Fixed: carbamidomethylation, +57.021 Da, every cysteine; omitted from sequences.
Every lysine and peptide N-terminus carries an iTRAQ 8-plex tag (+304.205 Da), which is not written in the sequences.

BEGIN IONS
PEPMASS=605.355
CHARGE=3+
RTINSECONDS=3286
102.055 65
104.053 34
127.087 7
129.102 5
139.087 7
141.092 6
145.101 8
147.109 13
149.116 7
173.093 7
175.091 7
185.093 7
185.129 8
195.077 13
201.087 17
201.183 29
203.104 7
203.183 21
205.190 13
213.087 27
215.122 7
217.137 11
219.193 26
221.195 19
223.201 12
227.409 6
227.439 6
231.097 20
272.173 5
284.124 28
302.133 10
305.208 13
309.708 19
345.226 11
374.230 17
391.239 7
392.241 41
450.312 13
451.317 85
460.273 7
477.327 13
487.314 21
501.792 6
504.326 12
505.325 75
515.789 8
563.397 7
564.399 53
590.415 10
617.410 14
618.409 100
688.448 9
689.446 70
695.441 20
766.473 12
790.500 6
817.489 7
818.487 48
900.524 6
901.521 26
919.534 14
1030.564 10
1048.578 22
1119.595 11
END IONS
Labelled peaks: 102.055 is imm E | 104.053 is imm M | 173.093 is int AE-CO | 185.129 is int LA | 201.087 is int AE | 203.104 is int ET-CO | 213.087 is int ET-H2O | 231.097 is int ET | 284.124 is int AET-H2O | 302.133 is int AET | 305.208 is whole tag | 392.241 is b1 | 451.317 is y1 | 477.327 is a2 | 487.314 is b2-H2O | 505.325 is b2 | 564.399 is y2 | 590.415 is a3 | 618.409 is b3 | 689.446 is b4 | 695.441 is y3 | 766.473 is y4 | 818.487 is b5 | 901.521 is b6-H2O | 919.534 is b6 | 1030.564 is b7-H2O | 1048.578 is b7
Possible peptides: {"SILAETEAMLK": "99%"}
Monoisotopic mass: 1813.0480 Da; Explained intensity: 68%; Bond coverage: 10 of 10; Order taken from the database: none

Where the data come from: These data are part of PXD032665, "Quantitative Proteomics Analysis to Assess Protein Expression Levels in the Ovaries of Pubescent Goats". Derived from Capra hircus. The sample: strain: Anhui white goat; material: ovary; itraq mix: prepubertal and pubertal ovaries. Digestion: trypsin. The instrument was Q Exactive HF.